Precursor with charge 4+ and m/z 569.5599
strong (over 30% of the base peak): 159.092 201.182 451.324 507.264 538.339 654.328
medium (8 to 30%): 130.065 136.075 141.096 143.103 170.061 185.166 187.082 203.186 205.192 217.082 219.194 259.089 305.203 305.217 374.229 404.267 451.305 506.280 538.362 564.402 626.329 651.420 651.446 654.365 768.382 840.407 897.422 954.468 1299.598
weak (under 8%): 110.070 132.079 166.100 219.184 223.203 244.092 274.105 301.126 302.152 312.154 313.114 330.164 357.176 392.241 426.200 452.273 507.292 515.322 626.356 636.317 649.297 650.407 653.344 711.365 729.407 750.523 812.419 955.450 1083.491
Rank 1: [iTRAQ8plex]-SDFWGGESELLVLSK[iTRAQ8plex] (99%)
Theoretical neutral mass: 2274.2357 Da
Mass error: -11.1 ppm
Cleavages seen: 11 of 14
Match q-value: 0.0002
Precursor neutral mass: 2274.210 Da
Peak labels: 507.264: b2 | 159.092: W immonium | 654.328: b3 | 538.339: y2 | 451.324: y1 | 651.446: y3 | 840.407: b4 | 897.422: b5 | 954.468: b6 | 1299.598: b9 | 812.419: a4 | 1083.491: b7 | 244.092: int GGE | 392.241: b1 | 312.154: int SEL-H2O | 330.164: int SEL | 626.356: a3 | 301.126: int WGG | 636.317: b3-H2O

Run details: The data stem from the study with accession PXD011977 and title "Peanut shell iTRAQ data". Sample from Arachis hypogaea. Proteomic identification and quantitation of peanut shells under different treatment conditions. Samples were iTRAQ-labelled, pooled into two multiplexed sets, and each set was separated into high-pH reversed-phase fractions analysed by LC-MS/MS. Proteolysis was carried out with trypsin. Recorded on TripleTOF 5600.